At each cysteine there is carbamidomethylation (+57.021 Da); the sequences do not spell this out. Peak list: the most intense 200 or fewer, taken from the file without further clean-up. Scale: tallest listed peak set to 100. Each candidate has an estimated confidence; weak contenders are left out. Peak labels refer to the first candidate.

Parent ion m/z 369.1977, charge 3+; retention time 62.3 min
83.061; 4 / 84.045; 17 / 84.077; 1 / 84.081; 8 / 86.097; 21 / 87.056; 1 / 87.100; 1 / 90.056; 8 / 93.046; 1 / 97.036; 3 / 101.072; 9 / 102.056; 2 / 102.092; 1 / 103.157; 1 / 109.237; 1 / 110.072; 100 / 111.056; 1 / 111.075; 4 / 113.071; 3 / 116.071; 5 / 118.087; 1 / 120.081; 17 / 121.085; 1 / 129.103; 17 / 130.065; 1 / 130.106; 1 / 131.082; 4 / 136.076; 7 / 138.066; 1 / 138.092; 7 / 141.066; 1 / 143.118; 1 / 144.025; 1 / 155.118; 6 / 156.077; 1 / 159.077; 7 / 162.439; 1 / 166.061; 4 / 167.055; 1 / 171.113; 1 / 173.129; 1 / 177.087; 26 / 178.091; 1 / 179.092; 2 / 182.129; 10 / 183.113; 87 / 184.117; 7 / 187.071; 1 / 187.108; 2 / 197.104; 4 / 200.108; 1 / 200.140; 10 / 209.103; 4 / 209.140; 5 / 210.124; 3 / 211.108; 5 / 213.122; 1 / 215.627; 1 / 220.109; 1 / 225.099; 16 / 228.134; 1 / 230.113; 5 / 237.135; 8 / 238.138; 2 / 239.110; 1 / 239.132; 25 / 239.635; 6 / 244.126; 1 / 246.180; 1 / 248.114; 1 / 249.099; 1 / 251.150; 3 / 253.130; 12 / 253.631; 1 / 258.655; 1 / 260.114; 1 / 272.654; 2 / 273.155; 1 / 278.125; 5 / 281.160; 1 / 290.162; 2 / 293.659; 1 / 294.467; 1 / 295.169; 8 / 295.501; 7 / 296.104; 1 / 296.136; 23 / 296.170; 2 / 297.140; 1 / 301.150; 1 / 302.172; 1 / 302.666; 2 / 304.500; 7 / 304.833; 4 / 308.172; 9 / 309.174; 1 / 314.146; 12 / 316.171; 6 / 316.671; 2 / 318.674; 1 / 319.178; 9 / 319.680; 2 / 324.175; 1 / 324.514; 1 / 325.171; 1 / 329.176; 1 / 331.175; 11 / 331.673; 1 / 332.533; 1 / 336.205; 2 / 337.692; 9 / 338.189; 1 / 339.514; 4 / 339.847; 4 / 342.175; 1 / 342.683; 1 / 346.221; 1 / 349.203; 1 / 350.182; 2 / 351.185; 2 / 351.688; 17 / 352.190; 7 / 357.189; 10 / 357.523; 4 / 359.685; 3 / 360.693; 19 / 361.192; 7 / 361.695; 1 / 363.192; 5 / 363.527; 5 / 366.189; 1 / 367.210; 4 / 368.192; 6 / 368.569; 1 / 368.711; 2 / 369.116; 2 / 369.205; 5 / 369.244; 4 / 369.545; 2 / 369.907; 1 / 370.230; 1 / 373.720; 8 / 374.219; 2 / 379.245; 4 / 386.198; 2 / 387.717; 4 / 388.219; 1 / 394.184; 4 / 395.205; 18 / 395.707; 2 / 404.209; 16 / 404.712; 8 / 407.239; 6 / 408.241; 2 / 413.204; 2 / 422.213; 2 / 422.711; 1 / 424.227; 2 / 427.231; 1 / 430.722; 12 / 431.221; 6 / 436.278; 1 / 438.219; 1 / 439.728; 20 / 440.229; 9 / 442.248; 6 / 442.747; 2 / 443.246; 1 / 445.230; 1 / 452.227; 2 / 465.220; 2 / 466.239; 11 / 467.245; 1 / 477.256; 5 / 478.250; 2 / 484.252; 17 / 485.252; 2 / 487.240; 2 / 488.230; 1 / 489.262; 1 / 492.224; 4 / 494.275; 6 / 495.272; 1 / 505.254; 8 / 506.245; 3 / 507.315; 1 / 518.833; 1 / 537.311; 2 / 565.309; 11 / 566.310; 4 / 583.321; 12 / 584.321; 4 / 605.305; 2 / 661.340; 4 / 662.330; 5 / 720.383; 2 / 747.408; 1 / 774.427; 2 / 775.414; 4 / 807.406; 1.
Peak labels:
m/z 90.056: y1 +A
m/z 177.087: y2 +S
m/z 314.146: y3 +H
m/z 427.231: y4 +L
m/z 484.252: y5 +G
m/z 583.321: y6 +V
m/z 720.383: y7 +H
m/z 360.693: y7^2
m/z 807.406: y8 +S
m/z 404.209: y8^2
m/z 439.728: y9^2 +A
m/z 489.262: y10^2 +V
m/z 228.134: b2 +QV
m/z 159.077: y2-H2O
m/z 296.136: y3-H2O
m/z 466.239: y5-H2O
m/z 565.309: y6-H2O
m/z 351.688: y7-H2O^2
m/z 395.205: y8-H2O^2
m/z 430.722: y9-H2O^2
m/z 210.124: b2-H2O
m/z 211.108: b2-NH3
m/z 281.160: b3-H2O
m/z 505.254: b5-H2O
m/z 253.130: b5-H2O^2
m/z 605.305: b6-NH3
m/z 302.666: b6-H2O^2
m/z 661.340: b7-H2O
m/z 662.330: b7-NH3
m/z 331.175: b7-H2O^2
m/z 774.427: b8-H2O
m/z 775.414: b8-NH3
m/z 387.717: b8-H2O^2
m/z 101.072: a1
m/z 200.140: a2
m/z 363.192: p-H2O^3
m/z 143.118: VA-CO internal
m/z 171.113: VA internal
m/z 197.104: SH-CO internal
m/z 209.140: HV-CO internal
m/z 225.099: SH internal
m/z 237.135: HV internal
m/z 251.150: LH internal
m/z 308.172: GLH internal
m/z 407.239: HVGL internal
m/z 84.045: Q-NH3 immonium
m/z 86.097: L/I immonium
m/z 110.072: H immonium
m/z 87.100: L/I immonium M+1
m/z 111.075: H immonium M+1
m/z 178.091: y2 M+1
m/z 238.138: HV internal M+1
m/z 253.631: b5-H2O^2 M+1
m/z 297.140: y3-H2O M+1
m/z 309.174: GLH internal M+1
m/z 331.673: b7-H2O^2 M+1
m/z 352.190: y7-H2O^2 M+1
m/z 361.192: y7^2 M+1
m/z 361.695: y7^2 M+2
m/z 363.527: p-H2O^3 M+1
m/z 388.219: b8-H2O^2 M+1
m/z 395.707: y8-H2O^2 M+1
m/z 404.712: y8^2 M+1
m/z 408.241: HVGL internal M+1
m/z 431.221: y9-H2O^2 M+1
m/z 440.229: y9^2 M+1
m/z 467.245: y5-H2O M+1
m/z 485.252: y5 M+1
m/z 566.310: y6-H2O M+1
m/z 584.321: y6 M+1
Top hit: QVASHVGLHSA (prob. 99%)
PTMs: none
Elemental formula: C47H76N16O15
Theoretical neutral mass: 1104.5676 Da
Error: +3.3 ppm
Intensity explained: 55%
Protein's organism: Homo sapiens
Observed mass: 1104.571 Da
Order not shown by the fragments: none

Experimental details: Organism: Homo sapiens. Experimental condition: material: glioblastoma cell line cells. How were the ions fragmented? By HCD.